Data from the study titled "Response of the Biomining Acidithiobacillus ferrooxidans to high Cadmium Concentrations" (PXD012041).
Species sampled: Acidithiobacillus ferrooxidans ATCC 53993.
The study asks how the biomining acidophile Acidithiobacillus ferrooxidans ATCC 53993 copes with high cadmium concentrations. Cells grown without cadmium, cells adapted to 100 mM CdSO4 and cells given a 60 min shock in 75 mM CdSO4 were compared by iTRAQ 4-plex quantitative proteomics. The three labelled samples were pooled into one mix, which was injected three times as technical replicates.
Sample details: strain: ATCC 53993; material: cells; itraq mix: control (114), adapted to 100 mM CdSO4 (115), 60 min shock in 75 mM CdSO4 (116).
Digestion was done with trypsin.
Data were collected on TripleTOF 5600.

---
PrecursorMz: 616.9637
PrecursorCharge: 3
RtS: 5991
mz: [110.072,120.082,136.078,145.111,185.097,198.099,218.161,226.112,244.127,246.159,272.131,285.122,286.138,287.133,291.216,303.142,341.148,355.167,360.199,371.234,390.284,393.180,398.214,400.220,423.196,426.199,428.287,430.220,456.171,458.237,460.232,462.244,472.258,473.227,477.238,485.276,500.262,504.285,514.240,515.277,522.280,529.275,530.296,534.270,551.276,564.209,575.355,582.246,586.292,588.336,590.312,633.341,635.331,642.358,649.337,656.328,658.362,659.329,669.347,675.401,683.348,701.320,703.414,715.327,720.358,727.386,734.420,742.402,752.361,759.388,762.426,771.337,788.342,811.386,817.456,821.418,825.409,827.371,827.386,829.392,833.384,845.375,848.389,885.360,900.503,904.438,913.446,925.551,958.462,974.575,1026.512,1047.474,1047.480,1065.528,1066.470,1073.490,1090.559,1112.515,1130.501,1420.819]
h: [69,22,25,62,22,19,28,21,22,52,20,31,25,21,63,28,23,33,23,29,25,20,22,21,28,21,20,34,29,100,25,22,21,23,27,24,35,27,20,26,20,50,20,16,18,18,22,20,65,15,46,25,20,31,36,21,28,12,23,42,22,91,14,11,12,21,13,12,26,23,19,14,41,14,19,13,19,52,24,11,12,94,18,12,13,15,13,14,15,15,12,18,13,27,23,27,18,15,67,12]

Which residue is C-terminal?
That is serine (S).

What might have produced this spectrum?
[iTRAQ4plex]-TPDAGDSGLDGVVSQSLS
Chance of being right: 99%

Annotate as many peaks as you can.
145.111 = tag ion; 218.161 = a1; 246.159 = b1; 286.138 = int. GLD; 341.148 = int. PDAG; 456.171 = int. PDAGD; 458.237 = b3; 529.275 = b4; 586.292 = b5; 701.320 = b6; 759.388 = y8-NH3; 788.342 = b7; 827.371 = b8-H2O; 845.375 = b8; 958.462 = b9; 1073.490 = b10; 1112.515 = b11-H2O; 1130.501 = b11

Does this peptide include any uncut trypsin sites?
No site was missed.

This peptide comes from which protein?
CsoS1B (csoS1B, Q9X5Z8), residues 97 to 114; it is shared, with other genes numbering 1.